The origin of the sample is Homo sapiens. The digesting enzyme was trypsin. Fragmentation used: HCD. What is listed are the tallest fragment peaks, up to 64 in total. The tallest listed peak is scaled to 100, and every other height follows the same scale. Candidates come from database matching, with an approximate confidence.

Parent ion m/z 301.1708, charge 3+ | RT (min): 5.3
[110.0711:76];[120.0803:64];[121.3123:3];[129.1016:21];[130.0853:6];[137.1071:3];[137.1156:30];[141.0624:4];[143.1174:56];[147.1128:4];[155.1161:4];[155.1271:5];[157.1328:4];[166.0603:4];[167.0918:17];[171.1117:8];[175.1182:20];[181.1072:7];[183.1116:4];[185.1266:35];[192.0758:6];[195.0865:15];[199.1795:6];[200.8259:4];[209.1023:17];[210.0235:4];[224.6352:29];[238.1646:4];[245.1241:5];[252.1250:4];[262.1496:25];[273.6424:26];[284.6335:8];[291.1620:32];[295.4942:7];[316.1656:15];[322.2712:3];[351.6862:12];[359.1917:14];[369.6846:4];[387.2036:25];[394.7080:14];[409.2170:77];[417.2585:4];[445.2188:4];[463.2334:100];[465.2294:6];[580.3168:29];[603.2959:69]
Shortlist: {"KAVGHFSR": "99%"}
PTMs: none
Molecular formula: C40H64N14O10
Intensity explained: 54%
Source protein: eEF1A lysine and N-terminal methyltransferase (METTL13, Q8N6R0)
Location: 169-176
Species: Homo sapiens
Observed mass: 900.491 Da
What each peak is: {"110.0711": "H immonium", "120.0803": "F immonium", "143.1174": "internal AV-CO", "167.0918": "internal GH-CO", "171.1117": "internal AV", "175.1182": "y1+", "183.1116": "b2-NH3+", "195.0865": "internal GH", "245.1241": "y2-NH3+", "262.1496": "y2+", "273.6424": "y4++", "295.4942": "precursor-NH3+++", "351.6862": "y6++", "387.2036": "y7++", "409.2170": "y3+", "603.2959": "y5+"}